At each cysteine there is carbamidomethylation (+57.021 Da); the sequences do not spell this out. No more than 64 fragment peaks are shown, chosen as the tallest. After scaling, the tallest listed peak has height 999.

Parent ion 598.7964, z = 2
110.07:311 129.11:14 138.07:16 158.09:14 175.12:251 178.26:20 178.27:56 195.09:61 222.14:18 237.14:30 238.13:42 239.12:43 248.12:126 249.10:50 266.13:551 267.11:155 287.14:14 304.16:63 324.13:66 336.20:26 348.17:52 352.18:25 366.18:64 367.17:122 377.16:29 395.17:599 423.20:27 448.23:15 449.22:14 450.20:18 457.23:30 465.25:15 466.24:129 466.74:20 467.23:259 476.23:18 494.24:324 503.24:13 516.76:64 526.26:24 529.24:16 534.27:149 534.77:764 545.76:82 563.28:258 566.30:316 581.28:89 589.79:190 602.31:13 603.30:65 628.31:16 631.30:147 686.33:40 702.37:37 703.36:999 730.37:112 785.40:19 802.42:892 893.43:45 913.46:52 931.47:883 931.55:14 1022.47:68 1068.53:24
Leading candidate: AGHEVHVYER (confidence 99%)
PTMs: none | Elemental formula: C52H77N17O16 | Calculated mass: 1195.5734 Da | Precursor error: +4.0 ppm | Explained intensity: 94% | From protein: Glutamate synthase small subunit protein (gltD, Q2K4B5) | Position in protein: 167-176 | Taxon: Rhizobium etli | Precursor neutral mass: 1195.578 Da
Fragment annotation: 110.07: imm. H | 158.09: y1-NH3 | 175.12: y1 | 195.09: int(GH) | 237.14: int(VH) | 238.13: a3 | 239.12: int(HE-CO) | 248.12: b3-H2O | 249.10: int(HE-H2O) | 266.13: b3 | 267.11: int(HE) | 287.14: y2-NH3 | 304.16: y2 | 324.13: int(GHE) | 336.20: int(VHV) | 348.17: int(HEV-H2O) | 352.18: y5²⁺ | 366.18: int(HEV) | 367.17: a4 | 377.16: b4-H2O | 395.17: b4 | 423.20: int(GHEV) | 449.22: y3-H2O | 450.20: y3-NH3 | 457.23: y7-H2O²⁺ | 465.25: int(EVHV) | 466.24: y7²⁺ | 467.23: y3 | 476.23: b5-H2O | 494.24: b5 | 503.24: int(HEVH) | 526.26: y8-NH3²⁺ | 529.24: int(HVYE) | 534.77: y8²⁺ | 563.28: y9²⁺ | 566.30: y4 | 589.79: precursor-H2O²⁺ | 603.30: a6 | 631.30: b6 | 686.33: y5-NH3 | 702.37: a7 | 703.36: y5 | 730.37: b7 | 785.40: y6-NH3 | 802.42: y6 | 893.43: b8 | 913.46: y7-H2O | 931.47: y7 | 1022.47: b9 | 1068.53: y8

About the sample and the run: Sample origin: Rhizobium etli CFN 42. Sample details: strain: CFN42; material: bacteroids from root nodules; setting: symbiosis with Phaseolus vulgaris; time: 18 days post-inoculation. enzyme=trypsin. Tandem mass spectra were obtained on LTQ by means of HCD fragmentation.